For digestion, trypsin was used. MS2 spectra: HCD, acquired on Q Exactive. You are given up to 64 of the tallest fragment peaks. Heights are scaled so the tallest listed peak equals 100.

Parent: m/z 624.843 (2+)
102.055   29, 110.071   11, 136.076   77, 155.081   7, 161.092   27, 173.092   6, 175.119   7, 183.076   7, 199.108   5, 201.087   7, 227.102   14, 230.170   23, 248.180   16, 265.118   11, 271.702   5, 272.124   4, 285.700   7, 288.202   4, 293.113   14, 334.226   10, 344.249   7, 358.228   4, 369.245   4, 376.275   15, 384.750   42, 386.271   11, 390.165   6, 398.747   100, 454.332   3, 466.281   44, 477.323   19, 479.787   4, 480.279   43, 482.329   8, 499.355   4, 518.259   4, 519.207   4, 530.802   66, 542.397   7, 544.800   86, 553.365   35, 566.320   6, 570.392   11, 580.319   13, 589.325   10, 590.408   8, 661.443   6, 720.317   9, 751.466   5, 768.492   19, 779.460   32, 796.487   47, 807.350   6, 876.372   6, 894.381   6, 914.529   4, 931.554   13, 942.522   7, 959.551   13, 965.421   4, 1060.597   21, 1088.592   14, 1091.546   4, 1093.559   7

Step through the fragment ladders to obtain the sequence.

The precursor m/z of 624.843 at charge 2+ translates to a neutral mass of 1247.671 Da.

Reading the b ions from the N-terminus, with a proton (1.007) as the start:
b1 386.271: +385.264 = R with the terminal +229.16
b2 499.355: +113.084 = L/I
b3 570.392: +71.037 = A
b5 796.487: +226.095 = tentatively E + P, order unknown
b6 959.551: +163.064 = Y
b7 1088.592: +129.041 = E
Delta (MH+ - H2O - last b): 142.08 = perhaps A + A

Reading, N- to C-terminus: [+229.1629]-RLA<226.095>YE<142.08> (unresolved stretches are given as masses). Leu and Ile weigh the same, so both are written L.

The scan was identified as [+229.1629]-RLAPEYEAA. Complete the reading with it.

226.095 Da is PE, whose residues add up to 226.095.
142.08 Da is AA, whose residues add up to 142.074.
Whole peptide: calculated 1247.671 Da, measured 1247.671.

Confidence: 0.99
Peak annotations: 102.055 -> Imm-E, 136.076 -> Imm-Y, 161.092 -> y2, 173.092 -> internal-EA-CO, 183.076 -> internal-EA-H2O, 199.108 -> internal-PE-CO, 201.087 -> internal-EA, 227.102 -> internal-PE, 230.170 -> cleaved tag, 265.118 -> internal-EY-CO, 272.124 -> y3-H2O, 293.113 -> internal-EY, 334.226 -> b4²⁺, 386.271 -> b1, 390.165 -> internal-PEY, 398.747 -> b5²⁺, 480.279 -> b6²⁺, 482.329 -> b2-NH3, 499.355 -> b2, 519.207 -> internal-PEYE, 542.397 -> a3, 544.800 -> b7²⁺, 553.365 -> b3-NH3, 570.392 -> b3, 580.319 -> b8²⁺, 768.492 -> a5, 779.460 -> b5-NH3, 796.487 -> b5, 931.554 -> a6, 942.522 -> b6-NH3, 959.551 -> b6, 1060.597 -> a7, 1088.592 -> b7